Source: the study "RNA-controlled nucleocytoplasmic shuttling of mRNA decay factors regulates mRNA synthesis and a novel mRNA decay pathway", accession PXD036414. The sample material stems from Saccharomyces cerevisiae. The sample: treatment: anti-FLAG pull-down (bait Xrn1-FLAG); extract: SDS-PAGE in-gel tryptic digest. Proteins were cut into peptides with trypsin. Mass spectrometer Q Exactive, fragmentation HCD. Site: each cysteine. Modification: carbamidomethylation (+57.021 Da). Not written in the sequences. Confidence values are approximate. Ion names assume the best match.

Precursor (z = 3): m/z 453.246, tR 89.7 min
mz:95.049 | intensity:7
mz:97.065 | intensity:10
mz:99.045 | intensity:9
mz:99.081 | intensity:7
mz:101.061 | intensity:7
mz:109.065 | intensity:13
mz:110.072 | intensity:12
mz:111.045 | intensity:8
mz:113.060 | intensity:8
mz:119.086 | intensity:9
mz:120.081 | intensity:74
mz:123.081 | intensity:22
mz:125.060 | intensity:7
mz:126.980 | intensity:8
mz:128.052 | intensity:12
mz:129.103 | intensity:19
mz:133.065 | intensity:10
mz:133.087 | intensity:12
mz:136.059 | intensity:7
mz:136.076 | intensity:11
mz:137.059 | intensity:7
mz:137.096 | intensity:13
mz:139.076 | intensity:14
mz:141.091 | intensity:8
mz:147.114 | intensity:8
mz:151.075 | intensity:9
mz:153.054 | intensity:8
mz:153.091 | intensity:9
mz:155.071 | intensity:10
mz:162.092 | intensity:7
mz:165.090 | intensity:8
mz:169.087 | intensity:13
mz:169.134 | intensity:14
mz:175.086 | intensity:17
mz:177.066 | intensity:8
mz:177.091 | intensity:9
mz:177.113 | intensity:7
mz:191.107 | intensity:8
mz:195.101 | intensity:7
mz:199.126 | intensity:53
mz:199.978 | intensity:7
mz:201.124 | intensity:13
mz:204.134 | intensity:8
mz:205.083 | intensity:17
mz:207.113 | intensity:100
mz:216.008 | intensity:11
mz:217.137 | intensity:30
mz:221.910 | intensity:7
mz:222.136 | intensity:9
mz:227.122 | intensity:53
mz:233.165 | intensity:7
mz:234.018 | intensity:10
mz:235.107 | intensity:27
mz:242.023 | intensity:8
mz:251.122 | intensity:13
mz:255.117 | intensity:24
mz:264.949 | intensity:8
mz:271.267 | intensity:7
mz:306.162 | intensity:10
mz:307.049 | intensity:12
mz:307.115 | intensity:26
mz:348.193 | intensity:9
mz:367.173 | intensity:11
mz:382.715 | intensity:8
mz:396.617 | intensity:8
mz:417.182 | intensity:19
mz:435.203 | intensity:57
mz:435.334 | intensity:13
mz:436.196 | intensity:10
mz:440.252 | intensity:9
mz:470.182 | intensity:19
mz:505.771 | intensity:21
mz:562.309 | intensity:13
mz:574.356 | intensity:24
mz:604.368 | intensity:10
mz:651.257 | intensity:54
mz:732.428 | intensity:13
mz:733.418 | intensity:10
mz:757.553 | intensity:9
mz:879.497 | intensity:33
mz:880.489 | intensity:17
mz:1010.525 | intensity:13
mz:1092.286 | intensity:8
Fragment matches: 147.114 y(1), 604.368 y(5), 732.428 y(6), 879.497 y(7), 440.252 y(7)++, 1010.525 y(8), 505.771 y(8)++, 562.309 y(9)++, 235.107 b(2), 348.193 b(3), 129.103 y(1)-H2O, 207.113 a(2), 120.081 Imm-F
Shortlist:
  SFIMFQESLKK (0.99)
Chemical formula: C63H100N14O17S; Calculated monoisotopic mass: 1356.7112 Da; Intensity explained: 27%; From protein: RNA polymerase-associated protein CTR9 (CTR9, P89105); Position in protein: 357-367; Organism: Saccharomyces cerevisiae; Precursor neutral mass: 1356.716 Da; Stretches of unproven order: S1-F2, E7-K10